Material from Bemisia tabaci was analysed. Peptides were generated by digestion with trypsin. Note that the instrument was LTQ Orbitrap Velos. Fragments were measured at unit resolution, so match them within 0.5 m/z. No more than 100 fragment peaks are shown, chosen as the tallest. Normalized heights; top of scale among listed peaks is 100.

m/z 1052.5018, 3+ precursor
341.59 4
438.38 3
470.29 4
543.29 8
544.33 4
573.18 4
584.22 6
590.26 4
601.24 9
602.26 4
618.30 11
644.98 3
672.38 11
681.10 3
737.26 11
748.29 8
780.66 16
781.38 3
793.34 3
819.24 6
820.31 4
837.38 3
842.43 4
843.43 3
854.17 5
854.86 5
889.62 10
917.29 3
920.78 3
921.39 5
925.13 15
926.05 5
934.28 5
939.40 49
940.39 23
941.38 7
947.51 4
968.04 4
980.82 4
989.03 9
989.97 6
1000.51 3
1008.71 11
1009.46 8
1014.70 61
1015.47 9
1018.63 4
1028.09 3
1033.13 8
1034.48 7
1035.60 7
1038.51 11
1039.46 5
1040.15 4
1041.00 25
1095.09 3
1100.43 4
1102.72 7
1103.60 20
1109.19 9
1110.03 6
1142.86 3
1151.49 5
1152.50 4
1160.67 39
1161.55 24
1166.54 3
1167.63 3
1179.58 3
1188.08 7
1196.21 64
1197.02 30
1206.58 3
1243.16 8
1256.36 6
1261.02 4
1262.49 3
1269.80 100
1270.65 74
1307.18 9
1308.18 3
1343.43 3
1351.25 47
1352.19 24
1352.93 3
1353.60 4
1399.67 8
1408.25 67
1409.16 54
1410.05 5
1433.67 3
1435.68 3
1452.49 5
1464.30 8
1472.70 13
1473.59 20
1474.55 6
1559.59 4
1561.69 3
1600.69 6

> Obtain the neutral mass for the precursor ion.
The expression (m/z − 1.00728) × 3 evaluates to 3154.484 Da.

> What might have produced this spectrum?
  NPENYFADVEQAAFSPSHLVPGIEPSPDK	0.99

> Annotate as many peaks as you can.
- y5, 543.29
- b5-NH3, 601.24
- b5-NH3+i, 602.26
- b5, 618.30
- y6, 672.38
- y14(2+) or a6, 737.26
- b6-NH3, 748.29
- y15(2+), 780.66
- y17(2+), 889.62
- y9-H2O, 921.39
- y18(2+), 925.13
- y9, 939.40
- y9+i, 940.39
- y19(2+), 989.03
- y28(3+), 1014.70
- y10, 1038.51
- y10+i, 1039.46
- b20(2+), 1109.19
- y22(2+), 1160.67
- b10, 1179.58
- y23(2+), 1196.21
- y24(2+), 1269.80
- b24(2+), 1307.18
- y25(2+), 1351.25
- y26(2+), 1408.25
- y14 or y27(2+), 1472.70

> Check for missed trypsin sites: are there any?
Missed sites: 0.

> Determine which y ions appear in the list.
y5, y6, y9, y10, y15, y17, y18, y19, y22, y23, y24, y25, y26 and y28.